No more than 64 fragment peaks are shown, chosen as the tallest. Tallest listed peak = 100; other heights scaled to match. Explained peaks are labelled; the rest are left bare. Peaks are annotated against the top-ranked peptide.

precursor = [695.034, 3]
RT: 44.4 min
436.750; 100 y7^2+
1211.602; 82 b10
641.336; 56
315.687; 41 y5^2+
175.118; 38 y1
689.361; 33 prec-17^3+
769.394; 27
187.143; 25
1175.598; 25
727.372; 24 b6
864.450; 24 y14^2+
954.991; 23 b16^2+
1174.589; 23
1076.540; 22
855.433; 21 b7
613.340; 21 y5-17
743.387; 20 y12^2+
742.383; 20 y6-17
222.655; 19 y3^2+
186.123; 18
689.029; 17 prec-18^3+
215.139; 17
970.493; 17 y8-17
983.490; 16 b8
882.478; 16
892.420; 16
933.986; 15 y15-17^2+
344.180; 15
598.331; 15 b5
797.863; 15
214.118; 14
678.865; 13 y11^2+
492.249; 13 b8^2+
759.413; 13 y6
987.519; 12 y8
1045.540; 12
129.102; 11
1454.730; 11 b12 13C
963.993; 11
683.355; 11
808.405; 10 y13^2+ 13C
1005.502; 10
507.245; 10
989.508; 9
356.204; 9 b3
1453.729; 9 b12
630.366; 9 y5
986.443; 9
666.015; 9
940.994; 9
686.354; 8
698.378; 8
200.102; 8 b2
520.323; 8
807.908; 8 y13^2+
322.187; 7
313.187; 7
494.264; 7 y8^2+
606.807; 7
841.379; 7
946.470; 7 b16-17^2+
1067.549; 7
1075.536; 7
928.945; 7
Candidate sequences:
1) AQRLEEQQLDIEGELRR	firm, 99%
Molecular formula: C86H147N29O31; Cleavages seen: 13 of 16; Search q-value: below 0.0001; Protein: MICAL-like protein 2 (MICALL2, Q8IY33); Residues: 804-820; Neutral mass: 2082.080 Da; Order not fixed by the main ion series: A1-Q2, G13-E14, L15-R16

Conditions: Sample species: Homo sapiens. Sample details: strain: U2OS; material: cells; genotype: overexpression of TMEM55B-GFP; extract: GFP immunoprecipitation, gel bands. Digestion: trypsin. Fragmentation: HCD; instrument: Orbitrap Fusion Lumos.